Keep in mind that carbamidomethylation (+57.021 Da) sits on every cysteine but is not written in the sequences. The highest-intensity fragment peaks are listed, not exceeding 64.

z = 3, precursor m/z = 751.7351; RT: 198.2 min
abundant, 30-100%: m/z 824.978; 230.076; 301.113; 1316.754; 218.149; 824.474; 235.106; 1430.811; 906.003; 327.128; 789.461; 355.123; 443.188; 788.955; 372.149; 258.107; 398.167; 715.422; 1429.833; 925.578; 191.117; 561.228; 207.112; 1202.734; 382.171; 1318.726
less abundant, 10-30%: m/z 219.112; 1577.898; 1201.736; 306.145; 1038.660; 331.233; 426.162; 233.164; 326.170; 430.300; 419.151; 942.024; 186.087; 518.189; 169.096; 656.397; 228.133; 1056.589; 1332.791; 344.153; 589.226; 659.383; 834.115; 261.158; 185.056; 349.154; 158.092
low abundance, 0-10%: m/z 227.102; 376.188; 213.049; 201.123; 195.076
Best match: AADNAYAFIDYLLRPEVIAK
Match confidence: very high, 99%
Chemical formula: C105H161N25O30
Calculated monoisotopic mass: 2252.1841 Da
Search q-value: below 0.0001
From protein: Spermidine-binding periplasmic protein SpuE (spuE, Q9I6J0)
Precursor neutral mass: 2252.183 Da
Stretches of unproven order: A1-D3, L13-R14, P15-E16, A19-K20
Peak annotations: 158.092 int(NA-CO); 186.087 int(NA); 191.117 int(AF-CO); 201.123 y2-NH3; 207.112 int(AY-CO); 218.149 y2; 219.112 int(AF); 227.102 int(PE); 230.076 int(DN); 233.164 int(FI-CO); 235.106 int(AY); 258.107 b3; 261.158 int(FI); 301.113 int(ADN); 306.145 int(AYA); 326.170 int(PEV); 331.233 y3; 344.153 a4; 355.123 b4-NH3; 372.149 b4; 376.188 int(FID); 382.171 int(YAF); 426.162 b5-NH3; 430.300 y4; 443.188 b5; 589.226 b6-NH3; 656.397 y6; 715.422 y12^2; 788.955 y13^2; 789.461 y13^2 iso1; 824.474 y14^2; 824.978 y14^2 iso1; 906.003 y15^2; 925.578 y8; 1038.660 y9; 1201.736 y10; 1316.754 y11; 1429.833 y12

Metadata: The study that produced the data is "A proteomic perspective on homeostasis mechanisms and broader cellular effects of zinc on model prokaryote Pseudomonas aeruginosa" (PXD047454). Sampled organism(s): Pseudomonas aeruginosa PAO1. Sample conditions: material: cells; medium: M9 minimal medium; time: 16 h (mid-log phase). The proteins had been digested by trypsin. Spectra were acquired on Q Exactive.